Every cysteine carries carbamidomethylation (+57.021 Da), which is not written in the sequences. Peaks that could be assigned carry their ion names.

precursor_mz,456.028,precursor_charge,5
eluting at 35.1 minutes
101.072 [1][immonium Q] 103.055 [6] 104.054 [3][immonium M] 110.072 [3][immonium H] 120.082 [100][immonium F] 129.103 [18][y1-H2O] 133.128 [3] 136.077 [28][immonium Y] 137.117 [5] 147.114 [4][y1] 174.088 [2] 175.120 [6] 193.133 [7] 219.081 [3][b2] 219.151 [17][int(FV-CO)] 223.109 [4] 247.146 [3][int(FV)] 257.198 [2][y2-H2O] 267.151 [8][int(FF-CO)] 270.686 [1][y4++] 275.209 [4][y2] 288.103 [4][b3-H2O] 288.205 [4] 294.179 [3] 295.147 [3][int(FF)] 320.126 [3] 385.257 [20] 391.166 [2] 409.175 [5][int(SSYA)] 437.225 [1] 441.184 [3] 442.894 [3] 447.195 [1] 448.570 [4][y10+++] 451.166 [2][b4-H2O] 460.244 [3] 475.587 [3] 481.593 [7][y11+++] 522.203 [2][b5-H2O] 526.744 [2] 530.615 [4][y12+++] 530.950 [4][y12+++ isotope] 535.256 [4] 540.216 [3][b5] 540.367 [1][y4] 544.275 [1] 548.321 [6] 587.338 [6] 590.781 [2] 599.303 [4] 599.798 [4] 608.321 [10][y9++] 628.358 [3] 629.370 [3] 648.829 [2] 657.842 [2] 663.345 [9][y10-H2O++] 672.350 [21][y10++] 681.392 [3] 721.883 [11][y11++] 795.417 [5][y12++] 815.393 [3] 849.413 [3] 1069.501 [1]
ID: MSSYAFFVQTCREEHKKK
Assignment confidence: 99%
PTMs: only the fixed ones | Calculated mass: 2275.0878 Da

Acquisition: Sample source (organism): Homo sapiens. Experimental condition: extract: whole proteome; method: triplex SILAC (light/medium/heavy), basic reversed-phase fractionation, Q Exactive; silac mix: light DMSO, medium lenalidomide 1 uM, heavy lenalidomide 10 uM; fraction: 18. Peptides were produced with trypsin as the protease. Precursors were fragmented using HCD.